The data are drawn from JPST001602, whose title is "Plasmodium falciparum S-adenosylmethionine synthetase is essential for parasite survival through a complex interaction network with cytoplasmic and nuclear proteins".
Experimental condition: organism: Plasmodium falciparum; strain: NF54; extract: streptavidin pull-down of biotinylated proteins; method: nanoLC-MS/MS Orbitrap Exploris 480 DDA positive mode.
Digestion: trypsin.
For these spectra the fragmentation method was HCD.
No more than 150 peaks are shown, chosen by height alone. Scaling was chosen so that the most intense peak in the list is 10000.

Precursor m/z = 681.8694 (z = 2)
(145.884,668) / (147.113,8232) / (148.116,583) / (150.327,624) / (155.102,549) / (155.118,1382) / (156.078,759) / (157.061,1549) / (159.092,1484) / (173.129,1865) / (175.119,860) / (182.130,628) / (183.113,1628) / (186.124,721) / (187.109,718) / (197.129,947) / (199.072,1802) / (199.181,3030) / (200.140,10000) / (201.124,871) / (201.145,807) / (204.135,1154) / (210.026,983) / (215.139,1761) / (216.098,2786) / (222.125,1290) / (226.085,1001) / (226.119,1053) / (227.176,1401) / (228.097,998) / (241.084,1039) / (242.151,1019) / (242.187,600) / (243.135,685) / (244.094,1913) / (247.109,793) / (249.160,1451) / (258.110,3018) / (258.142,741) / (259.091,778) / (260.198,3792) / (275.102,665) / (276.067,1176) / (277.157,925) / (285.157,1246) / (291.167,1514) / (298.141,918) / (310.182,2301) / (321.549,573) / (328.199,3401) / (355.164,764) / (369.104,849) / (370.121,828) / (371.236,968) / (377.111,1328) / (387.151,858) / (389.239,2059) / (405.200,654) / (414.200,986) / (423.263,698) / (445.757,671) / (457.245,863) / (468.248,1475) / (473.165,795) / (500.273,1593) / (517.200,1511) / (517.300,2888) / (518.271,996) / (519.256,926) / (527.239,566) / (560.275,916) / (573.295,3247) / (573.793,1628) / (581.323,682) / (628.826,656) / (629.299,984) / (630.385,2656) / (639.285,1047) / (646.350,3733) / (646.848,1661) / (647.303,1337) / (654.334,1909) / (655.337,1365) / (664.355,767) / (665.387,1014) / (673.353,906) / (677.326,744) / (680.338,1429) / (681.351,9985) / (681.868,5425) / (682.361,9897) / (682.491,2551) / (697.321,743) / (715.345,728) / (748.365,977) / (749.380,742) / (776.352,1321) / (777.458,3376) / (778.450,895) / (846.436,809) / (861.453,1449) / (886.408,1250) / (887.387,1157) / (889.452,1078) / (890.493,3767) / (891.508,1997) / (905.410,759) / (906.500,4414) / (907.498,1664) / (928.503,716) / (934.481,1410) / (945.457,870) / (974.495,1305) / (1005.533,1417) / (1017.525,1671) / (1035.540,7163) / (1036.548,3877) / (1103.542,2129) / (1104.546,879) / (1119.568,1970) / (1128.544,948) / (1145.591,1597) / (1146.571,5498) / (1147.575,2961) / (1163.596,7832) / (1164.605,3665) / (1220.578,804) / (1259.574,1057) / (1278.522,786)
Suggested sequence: AKQEEFLQEIK
Certainty: 99%
Modifications: none
Formula: C61H99N15O20
Mass error: +3.8 ppm
Matched intensity: 50%
Backbone bonds with an ion: 10 of 10
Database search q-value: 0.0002
Measured neutral mass: 1361.724 Da
Order not shown by the fragments: none
Fragment annotation: b2 (200.140), y1 (147.113), y9 (1163.596), y8 (1035.540), y9-NH3 (1146.571), precursor^2 (681.868), y7 (906.500), y8+i (1036.548), y2 (260.198), y10^2 (646.350), y9+i (1164.605), b3 (328.199), y6 (777.458), y9-H2O^2 (573.295), int(QE) (258.110), y9-NH3+i (1147.575), y4 (517.300), y5 (630.385), b9 (1103.542), y3 (389.239), int(EI-CO) (215.139), y8-H2O (1017.525), y7+i (907.498), y10^2+i (646.848), b2-NH3 (183.113), y9-H2O^2+i (573.793), y9-H2O (1145.591), y4-NH3 (500.273), b8 (974.495), int(EE-H2O) (241.084), int(LQ) (242.151), y8^2 (518.271), precursor-NH3^2 (673.353), b9+i (1104.546), b4 (457.245), int(QEE) (387.151), b7 (846.436), b2+i (201.145), int(EE) (259.091), b6-H2O (715.345), int(EI) (243.135), b2-H2O (182.130), y2-H2O (242.187), y1+i (148.116)
Looks chimeric with: NENDPQELLYK/2 at m/z 681.83, with b2 (244.094), y3 (423.263), b4 (473.165), y5 (665.387), y8 (1005.533), y9 (1119.568)